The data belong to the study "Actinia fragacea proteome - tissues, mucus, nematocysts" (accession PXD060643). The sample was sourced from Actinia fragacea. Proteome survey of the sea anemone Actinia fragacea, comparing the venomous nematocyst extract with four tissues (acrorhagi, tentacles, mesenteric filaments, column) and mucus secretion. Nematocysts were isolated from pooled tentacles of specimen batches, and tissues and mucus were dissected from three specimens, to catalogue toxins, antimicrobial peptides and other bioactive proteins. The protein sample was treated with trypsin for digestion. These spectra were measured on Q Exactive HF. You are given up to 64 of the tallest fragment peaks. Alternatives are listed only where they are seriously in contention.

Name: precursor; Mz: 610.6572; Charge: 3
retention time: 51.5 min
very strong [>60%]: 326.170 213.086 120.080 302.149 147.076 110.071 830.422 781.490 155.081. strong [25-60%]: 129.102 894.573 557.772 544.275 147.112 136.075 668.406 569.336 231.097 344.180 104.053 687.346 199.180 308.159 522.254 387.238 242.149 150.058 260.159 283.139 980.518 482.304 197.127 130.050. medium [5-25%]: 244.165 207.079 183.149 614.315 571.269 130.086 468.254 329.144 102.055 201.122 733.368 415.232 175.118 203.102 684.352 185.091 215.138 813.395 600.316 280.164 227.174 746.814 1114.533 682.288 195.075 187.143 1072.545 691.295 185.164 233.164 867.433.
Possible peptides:
1) ETLLPGFIEPHQHAIQ (99%)
Monoisotopic mass: 1828.9472 Da
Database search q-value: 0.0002
Protein: Protein LONG AFTER FAR-RED 3-like (LOC116297822, A0A6P8I2F3)
Residues: 59-74
Measured neutral mass: 1828.950 Da
Order not shown by the fragments: E1-T2, P5-F7, I8-E9, H11-Q12, H13-A14
Ions assigned: {"102.055": "a1", "110.071": "imm. H", "120.080": "imm. F", "130.050": "y1-NH3", "147.076": "y1", "203.102": "a2", "213.086": "b2-H2O", "231.097": "b2", "242.149": "y2-H2O", "260.159": "y2", "302.149": "int(PGF)", "326.170": "b3-H2O", "344.180": "b3", "415.232": "int(LPGF)", "468.254": "y4", "544.275": "int(PGFIE)", "571.269": "int(PHQHA)", "684.352": "int(PHQHAI)", "687.346": "y12²⁺", "733.368": "y6", "813.395": "y7-NH3", "830.422": "y7", "1072.545": "y9"}